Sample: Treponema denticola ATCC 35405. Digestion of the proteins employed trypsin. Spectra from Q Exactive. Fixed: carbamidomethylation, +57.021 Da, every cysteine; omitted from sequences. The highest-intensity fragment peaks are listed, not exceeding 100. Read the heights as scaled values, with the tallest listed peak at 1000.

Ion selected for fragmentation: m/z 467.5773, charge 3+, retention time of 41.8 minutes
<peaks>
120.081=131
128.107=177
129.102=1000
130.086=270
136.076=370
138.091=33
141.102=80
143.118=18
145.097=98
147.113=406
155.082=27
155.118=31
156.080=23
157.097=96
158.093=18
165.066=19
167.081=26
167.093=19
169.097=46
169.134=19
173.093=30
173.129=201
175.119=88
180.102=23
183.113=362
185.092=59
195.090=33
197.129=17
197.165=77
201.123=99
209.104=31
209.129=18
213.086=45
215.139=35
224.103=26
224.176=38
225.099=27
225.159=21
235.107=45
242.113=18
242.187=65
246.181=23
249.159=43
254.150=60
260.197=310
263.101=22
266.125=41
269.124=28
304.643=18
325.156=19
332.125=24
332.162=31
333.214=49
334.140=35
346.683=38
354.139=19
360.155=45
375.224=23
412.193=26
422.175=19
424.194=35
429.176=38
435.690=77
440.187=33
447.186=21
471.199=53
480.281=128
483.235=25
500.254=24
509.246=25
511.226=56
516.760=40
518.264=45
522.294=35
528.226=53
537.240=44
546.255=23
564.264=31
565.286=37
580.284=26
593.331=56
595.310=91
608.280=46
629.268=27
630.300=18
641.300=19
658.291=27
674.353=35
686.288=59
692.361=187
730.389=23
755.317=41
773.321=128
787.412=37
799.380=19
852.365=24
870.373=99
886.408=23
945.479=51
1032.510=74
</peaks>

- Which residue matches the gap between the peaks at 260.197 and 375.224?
  The spacing of 115.027 matches aspartate (D), whose residue mass is 115.027.

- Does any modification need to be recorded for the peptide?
  None.

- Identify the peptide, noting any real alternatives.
  VTAPSGTGHAFDIK - firm

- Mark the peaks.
  - 147.11: y1 +K
- 260.20: y2 +I
- 375.22: y3 +D
- 522.29: y4 +F
- 593.33: y5 +A
- 730.39: y6 +H
- 787.41: y7 +G
- 945.48: y9 +GT
- 1032.51: y10 +S
- 516.76: y10^2
- 565.29: y11^2 +P
- 201.12: b2 +VT
- 129.10: y1-H2O
- 130.09: y1-NH3
- 242.19: y2-H2O
- 183.11: b2-H2O
- 254.15: b3-H2O
- 173.13: a2
- 224.10: internal PSG-H2O
- 242.11: internal PSG
- 266.13: internal GHA
- 334.14: internal AFD
- 471.20: internal HAFD
- 537.24: internal PSGTGH
- 120.08: imm F

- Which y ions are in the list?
  y1, y2, y3, y4, y5, y6, y7, y9, y10 and y11.

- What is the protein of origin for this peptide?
  RNA-binding protein KhpB N-terminal domain-containing protein (TDE_2682, Q73J93), residues 121 to 134.